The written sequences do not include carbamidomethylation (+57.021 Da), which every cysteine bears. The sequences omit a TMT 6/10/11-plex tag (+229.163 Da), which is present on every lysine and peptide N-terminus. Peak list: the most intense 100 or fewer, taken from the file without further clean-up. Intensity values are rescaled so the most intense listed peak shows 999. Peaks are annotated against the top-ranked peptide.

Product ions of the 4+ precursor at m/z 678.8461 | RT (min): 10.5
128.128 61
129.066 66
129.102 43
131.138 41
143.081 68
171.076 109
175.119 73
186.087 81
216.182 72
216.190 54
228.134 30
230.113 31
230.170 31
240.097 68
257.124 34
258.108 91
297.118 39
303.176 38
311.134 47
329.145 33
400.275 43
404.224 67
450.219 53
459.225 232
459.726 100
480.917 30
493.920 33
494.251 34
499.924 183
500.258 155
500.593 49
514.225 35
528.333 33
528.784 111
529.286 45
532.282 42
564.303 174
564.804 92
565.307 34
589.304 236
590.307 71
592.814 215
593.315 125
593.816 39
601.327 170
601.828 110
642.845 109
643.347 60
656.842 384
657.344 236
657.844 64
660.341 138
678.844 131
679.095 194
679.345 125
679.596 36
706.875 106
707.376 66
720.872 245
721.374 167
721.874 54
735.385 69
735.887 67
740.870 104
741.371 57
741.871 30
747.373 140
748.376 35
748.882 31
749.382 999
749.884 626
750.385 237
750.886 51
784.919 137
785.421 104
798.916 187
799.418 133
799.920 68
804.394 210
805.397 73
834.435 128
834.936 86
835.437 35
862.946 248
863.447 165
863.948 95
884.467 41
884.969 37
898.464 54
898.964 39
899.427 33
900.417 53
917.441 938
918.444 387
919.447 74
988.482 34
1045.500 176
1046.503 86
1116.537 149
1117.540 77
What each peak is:
y1 175.119
y3 303.176
y4 404.224
y5 532.282
y6 589.304
y7 660.341
y8 747.373
y9 804.394
y10 917.441
y10^2 459.225
y11 988.482
y12 1045.500
y13 1116.537
b2 400.275
b3 528.333
b8^2 528.784
b9^2 564.303
b10^2 592.814
b11^2 656.842
b12^2 720.872
b13^2 749.382
b14^2 798.916
b15^2 834.435
b16^2 862.946
b17^2 898.464
y10-18 899.427
y10-17 900.417
y10-18^2 450.219
b13-17^2 740.870
parent^4 678.844
internal AG 129.066
internal P[Oxidation]G-28 143.081
internal P[Oxidation]G 171.076
internal QG 186.087
internal GVA 228.134
internal QT 230.113
internal GEA-18 240.097
internal QQ 257.124
internal GEA 258.108
internal AP[Oxidation]GS 329.145
internal P[Oxidation]GSAGQ 514.225
whole tag 230.170
tag reporter 128.128
tag reporter 131.138
y10^2 iso1 459.726
b8^2 iso1 529.286
b9^2 iso1 564.804
b9^2 iso2 565.307
y6 iso1 590.307
b10^2 iso1 593.315
b10^2 iso2 593.816
b11^2 iso1 657.344
b11^2 iso2 657.844
parent^4 iso1 679.095
parent^4 iso2 679.345
parent^4 iso3 679.596
b12^2 iso1 721.374
b12^2 iso2 721.874
b13-17^2 iso1 741.371
b13-17^2 iso2 741.871
y8 iso1 748.376
b13^2 iso1 749.884
b13^2 iso2 750.385
b13^2 iso3 750.886
b14^2 iso1 799.418
b14^2 iso2 799.920
y9 iso1 805.397
b15^2 iso1 834.936
b15^2 iso2 835.437
b16^2 iso1 863.447
b16^2 iso2 863.948
b17^2 iso1 898.964
y10 iso1 918.444
y10 iso2 919.447
y12 iso1 1046.503
y13 iso1 1117.540
Proposed peptide: GLQGERGEAGQQGVAGAP[Oxidation]GSAGQTGAR
Conf.: 90%
Calculated mass: 2711.3538 Da
Bonds covered: 20 of 26
Residues the ladder does not order: G1-L2, G4-E8, G25-A26

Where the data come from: The sample derives from Haliotis discus hannai. Sample details: run type: fraction series; material: cerebral ganglion; time of day: 00:00 (group D) and 12:00 (group L) mixed in TMT set. Proteolysis was carried out with trypsin. Recorded with HCD fragmentation (instrument: LTQ FT).